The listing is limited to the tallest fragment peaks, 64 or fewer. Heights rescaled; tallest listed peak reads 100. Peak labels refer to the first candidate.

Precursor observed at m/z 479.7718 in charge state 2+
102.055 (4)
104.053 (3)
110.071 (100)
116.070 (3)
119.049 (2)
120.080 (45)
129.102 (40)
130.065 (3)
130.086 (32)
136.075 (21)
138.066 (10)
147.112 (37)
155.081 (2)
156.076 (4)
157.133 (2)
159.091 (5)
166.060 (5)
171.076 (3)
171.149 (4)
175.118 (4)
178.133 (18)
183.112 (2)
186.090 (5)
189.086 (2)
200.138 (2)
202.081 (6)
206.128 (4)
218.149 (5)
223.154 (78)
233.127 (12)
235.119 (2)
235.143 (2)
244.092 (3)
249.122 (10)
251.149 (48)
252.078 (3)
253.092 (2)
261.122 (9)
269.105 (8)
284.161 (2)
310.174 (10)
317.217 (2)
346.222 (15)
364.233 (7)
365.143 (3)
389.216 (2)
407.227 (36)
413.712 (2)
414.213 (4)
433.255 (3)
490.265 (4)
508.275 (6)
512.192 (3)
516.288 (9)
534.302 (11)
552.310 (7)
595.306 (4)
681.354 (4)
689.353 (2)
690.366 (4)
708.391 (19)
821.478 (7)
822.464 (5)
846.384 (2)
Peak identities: 147.112 y1 | 310.174 y2 | 407.227 y3 | 508.275 y4 | 595.306 y5 | 708.391 y6 | 821.478 y7 | 251.149 b2 | 364.233 b3 | 552.310 b5 | 129.102 y1-H2O | 130.086 y1-NH3 | 389.216 y3-H2O | 490.265 y4-H2O | 346.222 b3-H2O | 433.255 b4-H2O | 534.302 b5-H2O | 223.154 a2 | 171.076 int(ST-H2O) | 189.086 int(ST) | 233.127 int(PY-CO) | 261.122 int(PY) | 110.071 immonium H | 136.075 immonium Y
Peptide: HILSTPYK
Certainty: 99%
Mods: none | Monoisotopic mass: 957.5284 Da | Intensity explained: 71% | Cleavages seen: 7 of 7 | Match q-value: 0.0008 | From protein: Histone acetyltransferase (DASC09_045960, A0AAV5QRA5) | Position in protein: 338-345 | Stretches of unproven order: none

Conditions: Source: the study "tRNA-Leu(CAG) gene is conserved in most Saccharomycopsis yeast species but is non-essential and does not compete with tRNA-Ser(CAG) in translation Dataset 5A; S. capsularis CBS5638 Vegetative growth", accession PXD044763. Sample: Saccharomycopsis capsularis. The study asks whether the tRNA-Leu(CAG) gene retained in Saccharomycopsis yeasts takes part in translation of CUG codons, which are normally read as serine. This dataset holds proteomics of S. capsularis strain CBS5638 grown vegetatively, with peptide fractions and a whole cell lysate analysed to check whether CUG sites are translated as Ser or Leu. Experimental condition: strain: CBS5638; material: cells; time: 3 days (vegetative growth); medium: YPD agar. The protease here was trypsin. Spectra from Q Exactive, fragmentation method HCD.